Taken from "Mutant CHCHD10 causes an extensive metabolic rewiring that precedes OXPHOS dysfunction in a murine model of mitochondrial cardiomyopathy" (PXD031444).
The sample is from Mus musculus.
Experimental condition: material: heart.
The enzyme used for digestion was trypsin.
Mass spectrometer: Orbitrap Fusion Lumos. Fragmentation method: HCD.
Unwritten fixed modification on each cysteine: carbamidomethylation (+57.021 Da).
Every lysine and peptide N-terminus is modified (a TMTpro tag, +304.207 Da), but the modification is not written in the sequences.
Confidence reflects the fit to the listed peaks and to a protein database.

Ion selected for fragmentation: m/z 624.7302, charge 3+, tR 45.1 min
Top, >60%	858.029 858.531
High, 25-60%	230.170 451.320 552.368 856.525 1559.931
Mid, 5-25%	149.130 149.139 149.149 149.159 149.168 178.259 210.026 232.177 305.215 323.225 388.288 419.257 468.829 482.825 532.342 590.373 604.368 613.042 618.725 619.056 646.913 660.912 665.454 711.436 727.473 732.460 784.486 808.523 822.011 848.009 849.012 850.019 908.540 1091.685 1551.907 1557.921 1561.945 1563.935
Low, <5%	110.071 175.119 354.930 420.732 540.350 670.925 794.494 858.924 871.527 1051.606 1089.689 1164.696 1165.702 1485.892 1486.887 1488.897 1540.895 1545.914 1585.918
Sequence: NLKNEITK
ID confidence: near certain, 99%
PTMs: only the fixed ones
Mass error: +1.4 ppm
Cleavages seen: 7 of 7
Organism: Mus musculus
Assignments:
451.320: y1
552.368: y2
665.454: y3
794.494: y4
908.540: y5
670.925: y6++
727.473: y7++
419.257: b1
532.342: b2
482.825: b3++
604.368: b5++
660.912: b6++
711.436: b7++
618.725: parent-H2O+++
619.056: parent-NH3+++
305.215: whole tag